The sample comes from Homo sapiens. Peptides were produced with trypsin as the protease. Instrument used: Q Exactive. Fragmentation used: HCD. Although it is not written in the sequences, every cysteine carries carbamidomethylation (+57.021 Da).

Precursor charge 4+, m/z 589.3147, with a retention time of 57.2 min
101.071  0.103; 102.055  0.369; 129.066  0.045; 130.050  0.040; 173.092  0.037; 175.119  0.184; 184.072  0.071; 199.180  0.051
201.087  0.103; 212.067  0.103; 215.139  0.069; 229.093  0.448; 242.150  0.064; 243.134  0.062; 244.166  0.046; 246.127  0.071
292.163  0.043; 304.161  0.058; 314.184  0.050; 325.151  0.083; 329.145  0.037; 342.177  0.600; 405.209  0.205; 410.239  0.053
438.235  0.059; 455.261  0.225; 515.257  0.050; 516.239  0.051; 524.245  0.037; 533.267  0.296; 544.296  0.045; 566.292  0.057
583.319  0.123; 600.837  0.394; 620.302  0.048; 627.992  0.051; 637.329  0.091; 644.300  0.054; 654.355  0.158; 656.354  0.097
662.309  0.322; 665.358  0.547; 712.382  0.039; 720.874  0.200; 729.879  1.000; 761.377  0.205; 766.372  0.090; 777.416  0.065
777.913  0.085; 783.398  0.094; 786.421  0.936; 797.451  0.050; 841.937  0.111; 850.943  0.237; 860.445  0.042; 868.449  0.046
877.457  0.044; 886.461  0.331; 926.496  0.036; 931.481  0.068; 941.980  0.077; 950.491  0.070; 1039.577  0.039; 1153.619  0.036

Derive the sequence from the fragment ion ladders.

The precursor m/z of 589.3147 at charge 4+ translates to a neutral mass of 2353.230 Da.

Beginning at water plus a proton (19.018), read the y ions from the C-terminus:
y1 175.119: +156.101 = R
y2 304.161: +129.042 = E
y3 405.209: +101.048 = T
y4 533.267: +128.058 = Q
y5 662.309: +129.042 = E
y6 761.377: +99.068 = V
y7 860.445: +99.068 = V
y8 931.481: +71.036 = A
Interval from the last y ion to the full peptide (MH+): 1422.76 = a stretch that the mass alone does not identify

b series, reading in from the N-terminus, initial value a proton (1.007):
b2 229.093: +228.086 = a gap, perhaps M + P, or N + N
b3 342.177: +113.084 = L/I
b4 455.261: +113.084 = L/I
b5 583.319: +128.058 = Q
b6 654.355: +71.036 = A
b7 783.398: +129.043 = E

b 783.398 plus y 931.481 differs from the neutral mass plus two protons by 640.37 = a stretch that the mass alone does not identify

Putting the steps together: <228.086>LLQAE<640.37>AVVEQTER. This is not a full sequence. L is written for L/I.

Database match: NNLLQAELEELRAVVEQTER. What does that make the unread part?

- NN: calculated 228.086, observed 228.086
- LEELR: calculated 640.354, observed 640.37
The peptide's calculated mass is 2353.224 Da.

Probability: 0.99
Explained peaks: 101.071 [imm. Q] | 102.055 [imm. E] | 173.092 [internal AE-CO] | 175.119 [y1+] | 201.087 [internal AE] | 212.067 [b2-NH3+] | 215.139 [internal EL-CO] | 229.093 [b2+] | 242.150 [internal LQ] | 243.134 [internal EL] | 304.161 [y2+] | 314.184 [a3+] | 325.151 [b3-NH3+] | 329.145 [internal QAE] | 342.177 [b3+] | 405.209 [y3+] | 438.235 [b4-NH3+] | 455.261 [b4+] | 515.257 [y4-H2O+] | 516.239 [y4-NH3+] | 533.267 [y4+] | 544.296 [y9++] | 566.292 [b5-NH3+] | 583.319 [b5+] | 600.837 [y10++] | 637.329 [b6-NH3+] | 644.300 [y5-H2O+] | 654.355 [b6+] | 656.354 [y11-H2O++] | 662.309 [y5+] | 665.358 [y11++] | 712.382 [b12++] | 720.874 [y12-H2O++] | 729.879 [y12++] | 761.377 [y6+] | 766.372 [b7-NH3+] | 777.416 [y13-H2O++] | 777.913 [y13-NH3++] | 783.398 [b7+] | 786.421 [y13++] | 841.937 [y14-H2O++] | 850.943 [y14++] | 860.445 [y7+] | 877.457 [y15-H2O++] | 886.461 [y15++] | 931.481 [y8+] | 941.980 [y16-NH3++] | 950.491 [y16++]